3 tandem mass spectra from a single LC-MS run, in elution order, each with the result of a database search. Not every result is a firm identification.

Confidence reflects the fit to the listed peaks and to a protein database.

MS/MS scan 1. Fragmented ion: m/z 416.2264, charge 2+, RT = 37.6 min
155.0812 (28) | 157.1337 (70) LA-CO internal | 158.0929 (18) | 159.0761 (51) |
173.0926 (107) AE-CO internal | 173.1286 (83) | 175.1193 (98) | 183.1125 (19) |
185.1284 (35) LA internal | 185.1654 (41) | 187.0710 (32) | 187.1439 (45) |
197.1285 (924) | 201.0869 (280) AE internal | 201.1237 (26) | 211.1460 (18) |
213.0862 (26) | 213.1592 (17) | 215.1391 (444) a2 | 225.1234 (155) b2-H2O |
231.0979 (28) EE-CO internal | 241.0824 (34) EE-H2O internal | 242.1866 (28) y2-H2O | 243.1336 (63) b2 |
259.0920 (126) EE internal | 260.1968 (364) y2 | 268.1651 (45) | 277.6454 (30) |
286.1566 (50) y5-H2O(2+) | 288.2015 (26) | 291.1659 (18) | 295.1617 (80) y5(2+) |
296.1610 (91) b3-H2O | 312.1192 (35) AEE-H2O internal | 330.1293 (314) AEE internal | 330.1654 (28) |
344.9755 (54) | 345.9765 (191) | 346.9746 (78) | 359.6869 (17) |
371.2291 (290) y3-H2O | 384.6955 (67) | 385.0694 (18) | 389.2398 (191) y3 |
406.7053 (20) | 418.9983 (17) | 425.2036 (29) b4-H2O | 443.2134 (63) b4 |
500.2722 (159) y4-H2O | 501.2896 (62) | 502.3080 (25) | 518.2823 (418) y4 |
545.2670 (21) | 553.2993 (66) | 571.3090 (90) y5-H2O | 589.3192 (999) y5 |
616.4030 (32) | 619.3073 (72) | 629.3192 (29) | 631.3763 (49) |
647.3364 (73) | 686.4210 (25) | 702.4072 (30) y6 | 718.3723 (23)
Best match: ELAEEIK, 90%
Explained intensity: 65%
Protein: Ribonucleoside-diphosphate reductase subunit alpha (nrdA, O66503)
Precursor neutral mass: 830.438 Da

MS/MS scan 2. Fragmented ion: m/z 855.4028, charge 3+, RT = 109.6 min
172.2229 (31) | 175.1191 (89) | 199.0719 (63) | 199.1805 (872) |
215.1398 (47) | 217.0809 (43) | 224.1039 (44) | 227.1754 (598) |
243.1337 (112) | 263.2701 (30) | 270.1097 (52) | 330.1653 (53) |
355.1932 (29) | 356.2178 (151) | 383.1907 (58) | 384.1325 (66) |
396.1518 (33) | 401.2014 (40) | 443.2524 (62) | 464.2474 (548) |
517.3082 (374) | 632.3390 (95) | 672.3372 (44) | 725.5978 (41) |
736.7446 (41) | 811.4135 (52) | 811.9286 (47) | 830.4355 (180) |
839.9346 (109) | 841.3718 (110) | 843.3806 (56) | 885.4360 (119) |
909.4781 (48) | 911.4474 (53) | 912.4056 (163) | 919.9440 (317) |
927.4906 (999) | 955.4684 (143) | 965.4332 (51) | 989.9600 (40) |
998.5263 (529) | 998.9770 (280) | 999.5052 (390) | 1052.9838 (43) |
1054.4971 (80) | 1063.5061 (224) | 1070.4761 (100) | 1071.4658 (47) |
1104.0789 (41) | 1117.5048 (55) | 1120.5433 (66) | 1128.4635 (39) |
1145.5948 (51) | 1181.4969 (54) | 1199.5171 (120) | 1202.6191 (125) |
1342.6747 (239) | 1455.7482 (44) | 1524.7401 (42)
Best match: unknown
Precursor neutral mass: 2563.187 Da

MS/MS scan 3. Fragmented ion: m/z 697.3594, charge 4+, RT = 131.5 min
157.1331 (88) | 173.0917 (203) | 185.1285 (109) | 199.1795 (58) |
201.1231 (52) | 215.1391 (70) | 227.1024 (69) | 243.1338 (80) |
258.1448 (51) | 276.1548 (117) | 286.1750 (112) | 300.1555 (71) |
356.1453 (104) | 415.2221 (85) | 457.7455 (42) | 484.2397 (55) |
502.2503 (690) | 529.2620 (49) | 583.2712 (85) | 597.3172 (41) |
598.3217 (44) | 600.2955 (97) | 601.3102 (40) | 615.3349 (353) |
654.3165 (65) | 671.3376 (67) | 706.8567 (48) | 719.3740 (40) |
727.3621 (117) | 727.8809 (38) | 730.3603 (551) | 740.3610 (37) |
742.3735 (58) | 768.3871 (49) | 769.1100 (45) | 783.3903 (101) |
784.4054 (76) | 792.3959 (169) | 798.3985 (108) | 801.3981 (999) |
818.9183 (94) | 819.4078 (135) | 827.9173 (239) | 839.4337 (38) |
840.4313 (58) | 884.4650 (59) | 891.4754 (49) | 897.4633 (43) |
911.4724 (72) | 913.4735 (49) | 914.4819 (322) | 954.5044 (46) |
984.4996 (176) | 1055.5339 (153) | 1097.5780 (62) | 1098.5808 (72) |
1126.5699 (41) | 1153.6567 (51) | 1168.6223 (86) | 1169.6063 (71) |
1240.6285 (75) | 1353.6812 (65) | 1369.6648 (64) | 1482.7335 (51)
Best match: unidentified
Precursor neutral mass: 2785.408 Da

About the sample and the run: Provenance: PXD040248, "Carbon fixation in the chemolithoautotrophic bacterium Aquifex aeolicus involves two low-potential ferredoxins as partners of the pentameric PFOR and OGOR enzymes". The biological material was derived from Aquifex aeolicus. Digestion: trypsin. Instrument: Q Exactive, HCD.